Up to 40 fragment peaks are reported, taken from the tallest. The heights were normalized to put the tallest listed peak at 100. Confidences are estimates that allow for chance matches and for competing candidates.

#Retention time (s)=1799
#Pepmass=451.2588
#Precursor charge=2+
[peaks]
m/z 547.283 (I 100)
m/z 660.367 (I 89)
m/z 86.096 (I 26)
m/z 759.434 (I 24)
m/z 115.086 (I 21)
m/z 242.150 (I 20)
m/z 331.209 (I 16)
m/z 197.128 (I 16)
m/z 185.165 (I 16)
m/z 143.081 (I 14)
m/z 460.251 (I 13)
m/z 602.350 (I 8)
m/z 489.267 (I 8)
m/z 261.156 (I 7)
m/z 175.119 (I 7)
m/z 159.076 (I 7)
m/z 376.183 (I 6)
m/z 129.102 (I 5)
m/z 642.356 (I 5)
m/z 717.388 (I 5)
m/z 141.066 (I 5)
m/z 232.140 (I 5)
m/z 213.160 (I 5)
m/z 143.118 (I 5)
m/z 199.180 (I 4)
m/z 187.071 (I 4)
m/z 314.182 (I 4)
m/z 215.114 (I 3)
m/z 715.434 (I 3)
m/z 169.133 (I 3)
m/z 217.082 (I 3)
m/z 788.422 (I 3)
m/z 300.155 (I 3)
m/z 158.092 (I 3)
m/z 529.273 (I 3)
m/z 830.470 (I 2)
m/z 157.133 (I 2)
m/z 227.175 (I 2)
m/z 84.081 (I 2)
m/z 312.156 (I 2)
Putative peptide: AAVLSEVGR
Probability correct: 99%
Mods: none | Cleavages seen: 8 of 8 | Species: Pisum sativum | Residues whose order the peaks leave open: none
Peak identities:
mz,ion
175.119,y1
232.140,y2
331.209,y3
460.251,y4
547.283,y5
660.367,y6
759.434,y7
830.470,y8
143.081,b2
242.150,b3
158.092,y1-NH3
215.114,y2-NH3
314.182,y3-NH3
529.273,y5-H2O
642.356,y6-H2O
115.086,a2
185.165,VL-CO internal
213.160,VL internal
217.082,SE internal
86.096,imm(L/I)
Probably mixed in: GEILIDNK, 2+, precursor 451.25. Ions: b2 187.071, y2 261.156, b3 300.155, y3 376.183, y4 489.267, y5 602.350, y6 715.434

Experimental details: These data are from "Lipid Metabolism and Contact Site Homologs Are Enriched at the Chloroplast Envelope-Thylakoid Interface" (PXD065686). Sample origin: Lathyrus oleraceus. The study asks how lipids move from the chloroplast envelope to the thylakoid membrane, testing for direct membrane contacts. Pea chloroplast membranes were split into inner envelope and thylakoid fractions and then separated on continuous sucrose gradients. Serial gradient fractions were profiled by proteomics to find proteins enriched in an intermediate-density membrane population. Conditions of this sample: material: chloroplast membrane fraction; extract: sucrose gradient membrane fraction, in-gel tryptic digest. The peptides come from proteins digested with trypsin. These spectra were measured on Orbitrap Eclipse.